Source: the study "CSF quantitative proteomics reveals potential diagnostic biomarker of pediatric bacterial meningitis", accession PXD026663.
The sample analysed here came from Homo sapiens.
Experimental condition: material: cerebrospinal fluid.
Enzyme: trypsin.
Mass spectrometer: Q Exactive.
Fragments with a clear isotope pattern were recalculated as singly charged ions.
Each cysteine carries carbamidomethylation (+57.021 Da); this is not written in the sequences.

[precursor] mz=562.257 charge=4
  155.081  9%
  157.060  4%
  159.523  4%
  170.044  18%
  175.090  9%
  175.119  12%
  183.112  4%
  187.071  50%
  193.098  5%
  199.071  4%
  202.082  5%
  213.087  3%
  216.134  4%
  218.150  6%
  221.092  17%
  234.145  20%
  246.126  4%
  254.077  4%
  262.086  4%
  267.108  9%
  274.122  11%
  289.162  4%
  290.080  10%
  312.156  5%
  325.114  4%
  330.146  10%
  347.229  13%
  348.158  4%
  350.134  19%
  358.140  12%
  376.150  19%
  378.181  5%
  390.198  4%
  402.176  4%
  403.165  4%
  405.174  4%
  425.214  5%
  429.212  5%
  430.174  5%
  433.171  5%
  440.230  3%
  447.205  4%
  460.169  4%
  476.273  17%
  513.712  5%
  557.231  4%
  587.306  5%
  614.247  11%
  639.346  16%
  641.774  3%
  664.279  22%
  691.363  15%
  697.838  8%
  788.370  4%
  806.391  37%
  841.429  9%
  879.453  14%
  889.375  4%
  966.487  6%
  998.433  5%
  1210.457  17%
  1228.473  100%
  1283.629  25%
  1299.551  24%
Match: KANDESN(deam)EHSDVIDSQELSK
Chance of being right: 85%
Close rivals: KAN(deam)DESNEHSDVIDSQELSK, 5%
These differ only in where the modification sits.
Theoretical neutral mass: 2244.9982 Da; Intensity explained: 39%; Cleavages seen: 10 of 19; Protein match: Osteopontin (SPP1, P10451); Order taken from the database: K1-D4, E5-H9, S15-Q16, S19-K20
Ion assignments, taking the likeliest candidate: 183.112 = b2-17, 216.134 = y2-18, 234.145 = y2, 347.229 = y3, 429.212 = b4, 460.169 = DSQE internal, 476.273 = y4, 513.712 = b9^2, 557.231 = b10^2, 587.306 = y5-17, 664.279 = b12^2, 691.363 = y6, 806.391 = y7, 998.433 = b18-17^2, 1210.457 = b11-18, 1228.473 = b11